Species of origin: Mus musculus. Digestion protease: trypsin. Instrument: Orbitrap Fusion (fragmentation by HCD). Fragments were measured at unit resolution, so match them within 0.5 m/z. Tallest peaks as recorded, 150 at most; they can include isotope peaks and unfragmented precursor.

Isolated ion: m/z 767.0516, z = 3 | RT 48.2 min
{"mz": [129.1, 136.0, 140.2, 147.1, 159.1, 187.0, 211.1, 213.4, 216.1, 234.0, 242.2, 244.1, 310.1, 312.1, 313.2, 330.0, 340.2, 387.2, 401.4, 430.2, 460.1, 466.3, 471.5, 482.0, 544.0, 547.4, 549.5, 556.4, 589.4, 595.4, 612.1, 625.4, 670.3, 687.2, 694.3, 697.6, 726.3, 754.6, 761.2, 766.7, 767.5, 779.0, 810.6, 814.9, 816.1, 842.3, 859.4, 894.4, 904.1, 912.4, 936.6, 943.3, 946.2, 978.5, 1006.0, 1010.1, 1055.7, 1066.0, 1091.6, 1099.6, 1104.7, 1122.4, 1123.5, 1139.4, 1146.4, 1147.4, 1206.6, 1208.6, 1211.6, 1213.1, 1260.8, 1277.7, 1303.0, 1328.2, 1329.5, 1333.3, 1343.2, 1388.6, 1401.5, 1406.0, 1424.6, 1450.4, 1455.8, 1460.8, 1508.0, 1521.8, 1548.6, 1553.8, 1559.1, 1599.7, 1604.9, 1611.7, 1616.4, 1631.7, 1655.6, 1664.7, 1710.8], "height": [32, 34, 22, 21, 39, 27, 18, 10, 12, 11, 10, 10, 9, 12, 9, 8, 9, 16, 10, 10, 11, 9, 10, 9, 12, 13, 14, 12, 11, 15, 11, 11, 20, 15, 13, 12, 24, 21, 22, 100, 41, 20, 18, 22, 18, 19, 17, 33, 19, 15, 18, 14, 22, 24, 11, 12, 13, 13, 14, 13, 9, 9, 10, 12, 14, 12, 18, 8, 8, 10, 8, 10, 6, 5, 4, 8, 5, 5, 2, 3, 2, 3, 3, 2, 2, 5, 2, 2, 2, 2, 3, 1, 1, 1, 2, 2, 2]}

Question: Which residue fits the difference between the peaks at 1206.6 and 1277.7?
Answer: Subtraction gives 71.1, which matches the residue mass of alanine (A) (71.0).

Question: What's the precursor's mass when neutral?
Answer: 2298.133 Da. Working: subtract the proton mass 1.00728 from the m/z, then multiply by 3.

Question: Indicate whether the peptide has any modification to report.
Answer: No, none to report.

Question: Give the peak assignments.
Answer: 147.1 y1 +K, 589.4 y5, 978.5 y8 +EFL, 1091.6 y9 +L, 1206.6 y10 +D, 1277.7 y11 +A, 625.4 b5, 726.3 b6 +T, 894.4 b8 +PA, 547.4 b10 2+ +QA, 1208.6 b11 +D, 1710.8 b15, 129.1 y1-H2O, 466.3 a4, 761.2 prec-H2O 3+, 136.0 imm(Y)

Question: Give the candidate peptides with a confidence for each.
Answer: SYRSMTPAQADLEFLENAKK (99%)

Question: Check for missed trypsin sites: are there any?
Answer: Uncut after R3 and K19; total 2.

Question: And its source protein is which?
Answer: Protein 4.1 (Epb41, P48193), residues 374 to 393.